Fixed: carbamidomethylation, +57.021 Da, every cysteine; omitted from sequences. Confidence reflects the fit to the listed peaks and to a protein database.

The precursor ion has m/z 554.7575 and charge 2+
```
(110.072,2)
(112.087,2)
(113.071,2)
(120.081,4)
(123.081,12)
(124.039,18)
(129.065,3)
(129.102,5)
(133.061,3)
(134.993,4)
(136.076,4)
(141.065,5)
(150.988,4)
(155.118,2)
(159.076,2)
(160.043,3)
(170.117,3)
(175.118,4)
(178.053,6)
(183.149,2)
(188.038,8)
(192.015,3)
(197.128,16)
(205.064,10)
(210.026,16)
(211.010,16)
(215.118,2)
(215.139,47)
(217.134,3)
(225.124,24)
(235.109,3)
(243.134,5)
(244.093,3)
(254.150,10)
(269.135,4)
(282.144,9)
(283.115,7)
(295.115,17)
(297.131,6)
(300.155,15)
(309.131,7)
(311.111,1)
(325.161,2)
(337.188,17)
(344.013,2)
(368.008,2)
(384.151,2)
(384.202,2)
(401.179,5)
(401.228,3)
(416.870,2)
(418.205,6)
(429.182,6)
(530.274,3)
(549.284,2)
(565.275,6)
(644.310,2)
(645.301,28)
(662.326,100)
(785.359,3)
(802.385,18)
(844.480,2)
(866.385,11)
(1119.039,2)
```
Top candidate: ELGM[+15.9949]PFREN
Estimated probability: 0.99
Modified residues: oxidation on M4
Chemical formula: C47H73N13O16S
Theoretical neutral mass: 1107.5019 Da
Explained intensity: 57%
Bonds covered: 6 of 8
Source protein: Large ribosomal subunit protein uL5 (rplE, Q31L19)
Protein positions: 171-179
Protein's organism: Synechococcus elongatus
Observed mass: 1107.500 Da
Stretches of unproven order: E1-L2, R7-E8
Labelled peaks:
112.087 R-17 immonium
120.081 F immonium
133.061 y1
205.064 internal GM[+15.9949]
215.139 a2
225.124 b2-18
243.134 b2
244.093 y2-18
282.144 b3-18
300.155 b3
401.179 y3-17
401.228 internal PFR
418.205 y3
429.182 b4-18
530.274 internal PFRE
565.275 y4
644.310 y5-18
645.301 y5-17
662.326 y5
802.385 y7-64
866.385 y7

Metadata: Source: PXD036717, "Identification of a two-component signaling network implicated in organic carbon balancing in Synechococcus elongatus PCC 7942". The sample comes from Synechococcus elongatus PCC 7942 = FACHB-805. APEX2 proximity labeling with biotin phenol and H2O2, streptavidin enrichment, SDS-PAGE, in-gel trypsin digestion; nanoLC C18 with Easy-nLC 1000, Q Exactive, top-15 DDA with HCD. Sample conditions: strain: PCC 7942; material: cells; genotype: sucrose export strain (CscB-SPS); extract: streptavidin-enriched biotinylated proteins; comparison: ManS-APEX2 bait versus parent strain without fusion. Protease: trypsin. The mass spectrometer was Q Exactive. Peaks come from MaxQuant's processed lists, in which most multiply charged fragments are given as 1+.